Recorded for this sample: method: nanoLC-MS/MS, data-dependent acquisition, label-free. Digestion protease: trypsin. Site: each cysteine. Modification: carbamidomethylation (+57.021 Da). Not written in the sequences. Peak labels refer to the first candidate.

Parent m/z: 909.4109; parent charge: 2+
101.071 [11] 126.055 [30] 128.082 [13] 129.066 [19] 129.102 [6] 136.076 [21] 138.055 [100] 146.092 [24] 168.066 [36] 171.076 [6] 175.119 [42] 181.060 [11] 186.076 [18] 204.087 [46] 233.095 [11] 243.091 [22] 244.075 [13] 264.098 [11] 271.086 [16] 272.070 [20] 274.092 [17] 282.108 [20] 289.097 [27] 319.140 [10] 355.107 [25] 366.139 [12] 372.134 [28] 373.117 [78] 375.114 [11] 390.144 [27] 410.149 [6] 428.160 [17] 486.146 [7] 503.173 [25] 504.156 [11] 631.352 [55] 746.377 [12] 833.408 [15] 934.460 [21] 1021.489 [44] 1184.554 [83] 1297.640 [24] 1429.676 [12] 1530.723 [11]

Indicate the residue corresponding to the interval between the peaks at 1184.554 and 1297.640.
The spacing of 113.086 matches leucine or isoleucine (L/I), whose residue mass is 113.084.

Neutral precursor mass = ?
With 1.00728 as the proton mass, (m/z − 1.00728) × 2 = 1816.807 Da.

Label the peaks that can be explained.
175.119 is y1, 631.352 is y5, 746.377 is y6, 833.408 is y7, 934.460 is y8, 1021.489 is y9, 1184.554 is y10, 1297.640 is y11, 289.097 is b2, 390.144 is b3, 271.086 is b2-18, 272.070 is b2-17, 372.134 is b3-18, 373.117 is b3-17, 503.173 is b4-18, 504.156 is b4-17, 101.071 is a1, 233.095 is TM internal, 136.076 is imm(Y)

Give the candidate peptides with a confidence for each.
QCTMIYSTSDTNLQR
Reliability: 0.99

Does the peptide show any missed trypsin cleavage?
No, none.

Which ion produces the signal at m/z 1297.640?
Ion: y11. m/z: 1297.640. Corresponds to the last 11 residues (IYSTSDTNLQR), charge 1+.